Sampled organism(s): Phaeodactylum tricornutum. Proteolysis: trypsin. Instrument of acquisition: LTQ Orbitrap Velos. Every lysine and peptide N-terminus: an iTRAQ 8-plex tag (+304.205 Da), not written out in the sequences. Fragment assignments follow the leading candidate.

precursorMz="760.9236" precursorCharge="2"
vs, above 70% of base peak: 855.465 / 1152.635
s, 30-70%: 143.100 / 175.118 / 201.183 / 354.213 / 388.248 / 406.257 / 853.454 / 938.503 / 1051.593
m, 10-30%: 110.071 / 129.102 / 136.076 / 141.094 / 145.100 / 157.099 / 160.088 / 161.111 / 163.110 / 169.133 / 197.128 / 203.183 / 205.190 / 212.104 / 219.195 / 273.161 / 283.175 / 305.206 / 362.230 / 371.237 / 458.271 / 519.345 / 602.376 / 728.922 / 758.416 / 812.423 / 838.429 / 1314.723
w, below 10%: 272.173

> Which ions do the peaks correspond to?
175.118 y1 +R
371.237 y3 +PV
458.271 y4 +S
758.416 y8
855.465 y9 +P
406.257 b1 +T
519.345 b2 +L
354.213 y3-NH3
838.429 y9-NH3
938.503 y10-CH4SO
602.376 b3-CH4SO
728.922 precursor-CH4SO++
212.104 PGG internal

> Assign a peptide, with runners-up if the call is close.
TLM(+15.99)PGGVSSPVR [firm]

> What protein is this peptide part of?
glutamate-1-semialdehyde 2,1-aminomutase (PHATRDRAFT_50966, B7G134), residues 56 to 67.

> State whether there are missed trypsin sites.
There are none.